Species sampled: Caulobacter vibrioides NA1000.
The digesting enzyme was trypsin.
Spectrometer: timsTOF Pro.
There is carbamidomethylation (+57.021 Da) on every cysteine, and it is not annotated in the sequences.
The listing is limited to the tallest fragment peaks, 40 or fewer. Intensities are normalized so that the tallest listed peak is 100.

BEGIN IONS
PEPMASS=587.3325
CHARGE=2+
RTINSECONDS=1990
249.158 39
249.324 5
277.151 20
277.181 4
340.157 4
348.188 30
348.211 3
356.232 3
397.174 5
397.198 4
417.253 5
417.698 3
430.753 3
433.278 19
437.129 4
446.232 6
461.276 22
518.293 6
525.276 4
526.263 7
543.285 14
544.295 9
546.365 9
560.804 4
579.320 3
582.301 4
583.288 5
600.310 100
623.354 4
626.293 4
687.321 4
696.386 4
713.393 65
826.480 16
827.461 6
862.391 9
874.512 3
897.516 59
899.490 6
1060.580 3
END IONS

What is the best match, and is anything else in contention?
LYALLGPNGAGK
Chance of being right: 99%

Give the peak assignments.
{"y7": 600.310, "y8": 713.393, "y10": 897.516, "a2": 249.158, "b3": 348.188, "b4": 461.276, "b2": 277.151, "a4": 433.278, "y9": 826.480, "y6": 543.285, "y6-NH3": 526.263, "y5": 446.232, "b9": 899.490, "y7-NH3": 583.288, "y11": 1060.580}

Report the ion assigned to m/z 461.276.
Assignment for m/z 461.276: b4, i.e. the first 4 residues (LYAL), charge 1+.

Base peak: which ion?
m/z 600.310 represents y7, namely the last 7 residues (GPNGAGK), charge 1+.